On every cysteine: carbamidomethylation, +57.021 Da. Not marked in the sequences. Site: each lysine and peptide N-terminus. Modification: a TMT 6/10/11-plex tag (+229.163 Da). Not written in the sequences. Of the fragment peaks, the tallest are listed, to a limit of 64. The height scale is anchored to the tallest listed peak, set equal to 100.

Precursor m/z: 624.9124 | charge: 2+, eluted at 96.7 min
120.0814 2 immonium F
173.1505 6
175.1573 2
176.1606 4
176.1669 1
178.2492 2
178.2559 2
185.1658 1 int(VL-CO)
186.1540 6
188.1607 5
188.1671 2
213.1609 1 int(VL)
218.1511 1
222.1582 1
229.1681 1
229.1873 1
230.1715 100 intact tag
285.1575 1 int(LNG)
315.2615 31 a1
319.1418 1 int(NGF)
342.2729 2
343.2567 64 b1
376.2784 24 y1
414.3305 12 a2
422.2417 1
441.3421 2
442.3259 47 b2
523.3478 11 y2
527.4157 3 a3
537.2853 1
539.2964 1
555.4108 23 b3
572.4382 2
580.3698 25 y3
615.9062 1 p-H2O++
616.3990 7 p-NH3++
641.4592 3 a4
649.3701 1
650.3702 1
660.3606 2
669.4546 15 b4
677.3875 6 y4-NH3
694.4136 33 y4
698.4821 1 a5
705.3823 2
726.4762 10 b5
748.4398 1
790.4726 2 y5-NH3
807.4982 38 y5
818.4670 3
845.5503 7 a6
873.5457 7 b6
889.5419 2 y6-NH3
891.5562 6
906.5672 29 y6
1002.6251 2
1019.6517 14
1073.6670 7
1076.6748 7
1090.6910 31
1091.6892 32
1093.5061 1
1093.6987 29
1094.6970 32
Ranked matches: {"LVLNGFK": 0.99}
Modifications: only the fixed ones; Chemical formula: C54[13C]8H103N11[15N]2O13; Calculated monoisotopic mass: 1247.8007 Da; Explained intensity: 70%; Bond coverage: 6 of 6; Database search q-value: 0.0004; From protein: t-SNARE coiled-coil homology domain-containing protein (Dhaf_2019, B8FRE1); Protein positions: 9-15; Organism: Desulfitobacterium hafniense; Measured neutral mass: 1247.810 Da

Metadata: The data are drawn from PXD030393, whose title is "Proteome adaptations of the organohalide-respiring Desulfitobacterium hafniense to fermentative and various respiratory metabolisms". organism=Desulfitobacterium hafniense DCB-2. Recorded for this sample: strain: DCB-2; material: cells; extract: OFF-Gel peptide fraction; fraction: 12. Protein digestion was performed with trypsin. Data were collected with HCD fragmentation on Orbitrap Fusion Lumos.